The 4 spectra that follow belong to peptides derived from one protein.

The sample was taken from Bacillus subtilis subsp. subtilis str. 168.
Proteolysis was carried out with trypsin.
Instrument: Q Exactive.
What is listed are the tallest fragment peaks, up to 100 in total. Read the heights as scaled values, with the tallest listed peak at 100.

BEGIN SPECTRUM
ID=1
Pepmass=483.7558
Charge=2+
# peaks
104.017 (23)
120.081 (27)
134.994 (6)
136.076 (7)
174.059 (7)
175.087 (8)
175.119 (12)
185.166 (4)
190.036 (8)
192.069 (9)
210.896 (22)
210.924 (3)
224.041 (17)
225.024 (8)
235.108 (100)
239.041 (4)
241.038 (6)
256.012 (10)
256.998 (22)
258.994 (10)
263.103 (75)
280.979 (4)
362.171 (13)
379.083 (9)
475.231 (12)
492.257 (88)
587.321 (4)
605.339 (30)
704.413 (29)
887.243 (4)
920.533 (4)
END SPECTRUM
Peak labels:
175.12	y_1
492.26	y_4
605.34	y_5
704.41	y_6
263.10	b_2
362.17	b_3
475.23	y_4-17
235.11	a_2
120.08	imm(F)
136.08	imm(Y)
Candidates:
#1 DFVLPGYR (confidence 98%)

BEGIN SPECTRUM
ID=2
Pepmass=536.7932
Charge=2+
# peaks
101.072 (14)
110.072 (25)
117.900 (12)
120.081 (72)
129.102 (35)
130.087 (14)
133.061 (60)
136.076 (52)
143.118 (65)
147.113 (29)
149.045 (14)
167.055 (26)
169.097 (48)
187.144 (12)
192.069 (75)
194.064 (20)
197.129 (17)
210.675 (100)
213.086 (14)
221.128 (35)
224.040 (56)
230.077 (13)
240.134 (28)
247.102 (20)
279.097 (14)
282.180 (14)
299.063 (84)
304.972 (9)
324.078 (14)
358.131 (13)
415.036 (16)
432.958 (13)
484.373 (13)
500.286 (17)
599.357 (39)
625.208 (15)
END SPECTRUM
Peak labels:
133.06	y_1
247.10	y_2
169.10	b_2
240.13	b_3
500.29	b_5
599.36	b_6
230.08	y_2-17
282.18	PAI internal
101.07	imm(Q)
120.08	imm(F)
Candidates:
#1 APAIFVVQNN (confidence 99%)

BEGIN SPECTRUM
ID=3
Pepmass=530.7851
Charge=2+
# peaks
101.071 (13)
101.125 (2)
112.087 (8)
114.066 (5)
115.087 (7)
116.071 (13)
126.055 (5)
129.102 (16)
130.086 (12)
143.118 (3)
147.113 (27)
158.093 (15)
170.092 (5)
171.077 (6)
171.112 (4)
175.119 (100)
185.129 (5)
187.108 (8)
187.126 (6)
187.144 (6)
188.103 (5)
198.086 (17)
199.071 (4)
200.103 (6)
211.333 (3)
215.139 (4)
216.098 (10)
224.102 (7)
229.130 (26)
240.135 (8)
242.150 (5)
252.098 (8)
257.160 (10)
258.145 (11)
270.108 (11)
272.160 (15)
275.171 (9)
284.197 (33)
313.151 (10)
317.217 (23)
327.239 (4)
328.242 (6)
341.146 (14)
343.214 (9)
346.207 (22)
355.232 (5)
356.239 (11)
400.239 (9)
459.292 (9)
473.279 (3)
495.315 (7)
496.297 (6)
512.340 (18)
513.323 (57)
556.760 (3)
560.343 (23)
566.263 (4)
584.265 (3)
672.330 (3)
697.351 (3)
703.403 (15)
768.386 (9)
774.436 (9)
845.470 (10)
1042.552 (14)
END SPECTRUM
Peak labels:
147.11	y_1
275.17	y_2
346.21	y_3
459.29	y_4
560.34	y_5
703.40	y_6
774.44	y_7
845.47	y_8
216.10	b_2
129.10	y_1-18
130.09	y_1-17
257.16	y_2-18
258.15	y_2-17
272.16	y_5-17^2
198.09	b_2-18
199.07	b_2-17
270.11	b_3-17
341.15	b_4-17
584.27	b_6-18
697.35	b_7-18
768.39	b_8-18
101.07	a_1
188.10	a_2
Candidates:
#1 QSAAE(me)TIAQK (confidence 90%)

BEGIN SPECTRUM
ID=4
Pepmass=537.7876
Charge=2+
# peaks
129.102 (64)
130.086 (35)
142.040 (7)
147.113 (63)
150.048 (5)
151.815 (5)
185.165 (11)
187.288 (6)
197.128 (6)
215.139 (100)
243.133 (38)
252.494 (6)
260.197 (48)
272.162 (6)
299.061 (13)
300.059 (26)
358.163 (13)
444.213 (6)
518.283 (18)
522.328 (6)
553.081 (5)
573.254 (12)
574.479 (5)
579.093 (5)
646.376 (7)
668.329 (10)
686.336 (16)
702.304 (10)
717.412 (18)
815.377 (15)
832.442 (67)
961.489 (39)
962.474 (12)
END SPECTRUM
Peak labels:
147.11	y_1
260.20	y_2
518.28	y_4
646.38	y_5
717.41	y_6
832.44	y_7
961.49	y_8
243.13	b_2
358.16	b_3
686.34	b_6
815.38	b_7
129.10	y_1-18
130.09	y_1-17
668.33	b_6-18
215.14	a_2
Candidates:
#1 IEDAKEEIK (confidence 99%)

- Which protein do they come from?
  Pyruvate dehydrogenase E1 component subunit alpha (pdhA, P21881).

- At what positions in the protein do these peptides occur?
  DFVLPGYR (99-106), APAIFVVQNN (196-205), QSAAETIAQK (216-225), IEDAKEEIK (321-329).

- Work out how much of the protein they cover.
  They cover 10% of the protein, 37 of its 371 residues.